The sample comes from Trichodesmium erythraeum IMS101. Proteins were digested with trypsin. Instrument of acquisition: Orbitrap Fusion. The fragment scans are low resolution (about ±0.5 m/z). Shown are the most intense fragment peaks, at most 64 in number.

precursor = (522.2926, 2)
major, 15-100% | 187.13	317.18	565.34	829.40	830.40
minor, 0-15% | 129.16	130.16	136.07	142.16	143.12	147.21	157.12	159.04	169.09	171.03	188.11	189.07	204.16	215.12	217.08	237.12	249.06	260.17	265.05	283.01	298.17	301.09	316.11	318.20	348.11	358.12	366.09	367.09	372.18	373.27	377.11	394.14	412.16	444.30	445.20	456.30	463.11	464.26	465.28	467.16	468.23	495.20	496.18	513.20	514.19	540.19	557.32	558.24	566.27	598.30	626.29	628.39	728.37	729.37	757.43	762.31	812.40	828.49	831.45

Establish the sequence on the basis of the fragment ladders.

The uncharged mass of the precursor at m/z 522.2926 (2+) is 1042.571 Da.

y-ion ladder, read starting at the C-terminus, from H2O plus a proton (19.018):
y1 147.21: +128.19 = K/Q
y2 204.16: +56.95 = G
y3 317.18: +113.02 = L/I
y4 464.26: +147.08 = F
y5 565.34: +101.08 = T
y6 728.37: +163.03 = Y
y7 829.40: +101.03 = T
Between the last y ion and the whole peptide (MH+): 214.18 = a gap that could be D + V, or L/I + T

b series, N-terminal end first, starting from the mass of a proton (1.007):
b2 215.12: +214.11 = a gap that could be D + V, or L/I + T
b3 316.11: +100.99 = T

These singly charged ions give only part of the sequence: <214.11>TYTFLG(K/Q). Any L could be I.

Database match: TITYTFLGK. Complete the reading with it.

214.11 Da is TI, whose residues add up to 214.132.
Its calculated mass is 1042.570 Da, and the precursor gives 1042.571.

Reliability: confident, 99%
Fragment assignments: 147.21 is y1; 204.16 is y2; 317.18 is y3; 464.26 is y4; 565.34 is y5; 728.37 is y6; 829.40 is y7; 215.12 is b2; 316.11 is b3; 129.16 is y1-H2O; 298.17 is b3-H2O; 187.13 is a2; 136.07 is imm Y; 465.28 is y4 isotope; 566.27 is y5 isotope; 729.37 is y6 isotope; 830.40 is y7 isotope